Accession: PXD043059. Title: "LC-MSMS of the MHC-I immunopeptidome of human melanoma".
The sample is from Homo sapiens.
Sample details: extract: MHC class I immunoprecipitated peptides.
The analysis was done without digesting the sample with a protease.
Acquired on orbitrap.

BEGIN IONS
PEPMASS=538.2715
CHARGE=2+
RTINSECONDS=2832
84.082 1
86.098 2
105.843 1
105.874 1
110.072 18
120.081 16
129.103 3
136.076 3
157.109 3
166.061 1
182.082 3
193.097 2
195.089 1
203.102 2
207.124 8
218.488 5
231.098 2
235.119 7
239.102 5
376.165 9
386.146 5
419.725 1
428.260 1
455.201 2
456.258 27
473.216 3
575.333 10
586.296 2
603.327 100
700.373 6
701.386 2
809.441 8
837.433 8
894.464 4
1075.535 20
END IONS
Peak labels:
- 182.082: y1
- 239.102: y2
- 376.165: y3
- 473.216: y4
- 456.258: b4
- 603.327: b5
- 700.373: b6
- 837.433: b7
- 894.464: b8
- 586.296: b5-NH3
- 428.260: a4
- 575.333: a5
- 809.441: a7
- 1075.535: precursor
- 195.089: HG internal
- 207.124: PH-CO internal
- 235.119: PH internal
- 110.072: immonium H
- 120.081: immonium F
- 136.076: immonium Y
Best match: RVAEFPHGY
Confidence in the match: 0.99
PTMs: none | Precursor mass error: +3.5 ppm | Intensity explained: 89% | Bonds covered: 5 of 8 | From protein: Peroxidasin homolog (PXDN, Q92626) | Residues: 1290-1298